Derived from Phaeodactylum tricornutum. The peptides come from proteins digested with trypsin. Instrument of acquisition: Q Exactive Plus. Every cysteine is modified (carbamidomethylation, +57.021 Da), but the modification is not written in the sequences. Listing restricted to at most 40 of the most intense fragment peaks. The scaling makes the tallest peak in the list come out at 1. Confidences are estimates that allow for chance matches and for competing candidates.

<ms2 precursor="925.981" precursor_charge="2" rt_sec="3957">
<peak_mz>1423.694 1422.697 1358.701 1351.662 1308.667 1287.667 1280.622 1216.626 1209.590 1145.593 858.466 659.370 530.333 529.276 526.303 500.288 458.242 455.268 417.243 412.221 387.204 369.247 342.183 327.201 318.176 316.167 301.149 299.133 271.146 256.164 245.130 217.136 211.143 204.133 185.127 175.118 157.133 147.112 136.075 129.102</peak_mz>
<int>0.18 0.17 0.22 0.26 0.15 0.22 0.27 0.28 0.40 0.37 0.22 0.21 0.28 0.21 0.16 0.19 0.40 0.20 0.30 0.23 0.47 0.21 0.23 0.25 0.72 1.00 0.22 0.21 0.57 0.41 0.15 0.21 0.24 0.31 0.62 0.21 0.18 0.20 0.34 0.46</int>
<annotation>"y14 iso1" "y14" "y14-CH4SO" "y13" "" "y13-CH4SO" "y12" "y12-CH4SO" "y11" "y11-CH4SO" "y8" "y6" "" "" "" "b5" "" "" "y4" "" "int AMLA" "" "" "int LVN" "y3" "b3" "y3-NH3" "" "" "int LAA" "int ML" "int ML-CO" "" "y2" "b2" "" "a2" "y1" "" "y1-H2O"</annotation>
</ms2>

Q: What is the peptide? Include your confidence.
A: LAMLAAAGFM[+15.9949]AQELVNGK
Confidence in the match: 0.99

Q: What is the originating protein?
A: Uncharacterized protein (PTTT1_LOCUS39300, A0A8J9SEX7), residues 152 to 169.

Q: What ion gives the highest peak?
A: m/z 316.167 is identified as b3, representing the first 3 residues (LAM), charge 1+.

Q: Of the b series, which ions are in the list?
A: b2, b3 and b5.